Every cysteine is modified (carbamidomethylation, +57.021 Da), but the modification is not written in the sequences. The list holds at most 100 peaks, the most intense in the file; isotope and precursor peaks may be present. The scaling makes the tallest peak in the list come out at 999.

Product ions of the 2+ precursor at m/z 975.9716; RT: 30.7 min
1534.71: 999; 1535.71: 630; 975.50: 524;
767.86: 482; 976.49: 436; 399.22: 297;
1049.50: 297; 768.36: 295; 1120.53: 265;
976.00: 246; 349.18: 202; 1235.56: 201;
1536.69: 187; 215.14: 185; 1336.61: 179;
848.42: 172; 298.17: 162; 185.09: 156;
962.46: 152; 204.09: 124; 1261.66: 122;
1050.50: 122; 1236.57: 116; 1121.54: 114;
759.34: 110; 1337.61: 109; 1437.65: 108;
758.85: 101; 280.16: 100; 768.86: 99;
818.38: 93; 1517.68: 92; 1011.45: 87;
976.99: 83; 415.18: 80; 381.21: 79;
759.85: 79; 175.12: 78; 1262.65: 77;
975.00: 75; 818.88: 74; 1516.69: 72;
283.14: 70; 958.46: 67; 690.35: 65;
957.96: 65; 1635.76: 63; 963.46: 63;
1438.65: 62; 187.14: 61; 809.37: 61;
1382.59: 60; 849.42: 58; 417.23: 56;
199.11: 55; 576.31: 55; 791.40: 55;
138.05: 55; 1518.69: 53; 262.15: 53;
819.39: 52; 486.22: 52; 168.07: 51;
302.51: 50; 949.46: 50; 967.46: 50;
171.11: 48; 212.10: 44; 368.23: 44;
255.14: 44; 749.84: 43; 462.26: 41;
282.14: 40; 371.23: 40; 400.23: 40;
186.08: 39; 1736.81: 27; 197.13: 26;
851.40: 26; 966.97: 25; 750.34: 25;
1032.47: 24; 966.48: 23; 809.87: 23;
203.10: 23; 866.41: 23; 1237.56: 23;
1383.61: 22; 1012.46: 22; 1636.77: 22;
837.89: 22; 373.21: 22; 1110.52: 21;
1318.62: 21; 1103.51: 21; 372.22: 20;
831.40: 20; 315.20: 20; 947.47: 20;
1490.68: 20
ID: LTTTPTTDASNGTNNISSR
Posterior probability: 0.99
PTMs: none; Formula: C77H131N25O34; Theoretical neutral mass: 1949.9290 Da; Precursor error: -0.2 ppm; Explained intensity: 69%; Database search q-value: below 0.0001; Observed mass: 1949.929 Da
Peak assignments: y1 at 175.12; y2 at 262.15; y3 at 349.18; y4 at 462.26; y5 at 576.31; y6 at 690.35; y7 at 791.40; y8 at 848.42; y9 at 962.46; y10 at 1049.50; y11 at 1120.53; y12 at 1235.56; y13 at 1336.61; y14 at 1437.65; y15 at 1534.71; y15^2 at 767.86; y16 at 1635.76; y16^2 at 818.38; y17 at 1736.81; b2 at 215.14; b4 at 417.23; b8 at 831.40; b11 at 1103.51; y10-NH3 at 1032.47; y13-H2O at 1318.62; y15-H2O at 1516.69; y15-NH3 at 1517.68; y15-H2O^2 at 758.85; y15-NH3^2 at 759.34; y16-H2O^2 at 809.37; b2-H2O at 197.13; b3-H2O at 298.17; b4-H2O at 399.22; a2 at 187.14; precursor-NH3^2 at 967.46; TP-CO internal at 171.11; TT-H2O internal at 185.09; TP internal at 199.11; TT internal at 203.10; PTTD internal at 415.18; PTTDA internal at 486.22; b4-H2O iso1 at 400.23; y15-NH3^2 iso1 at 759.85; y15^2 iso1 at 768.36; y15^2 iso2 at 768.86; y16-H2O^2 iso1 at 809.87; y16^2 iso1 at 818.88; y8 iso1 at 849.42; y9 iso1 at 963.46; y10 iso1 at 1050.50; y11 iso1 at 1121.54; y12 iso1 at 1236.57; y12 iso2 at 1237.56; y13 iso1 at 1337.61; y14 iso1 at 1438.65; y15-NH3 iso1 at 1518.69; y15 iso1 at 1535.71; y16 iso1 at 1636.77

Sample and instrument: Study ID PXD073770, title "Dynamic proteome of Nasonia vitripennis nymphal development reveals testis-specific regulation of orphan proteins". Biological source: Nasonia vitripennis. Digested with trypsin. Data acquired on Q Exactive HF.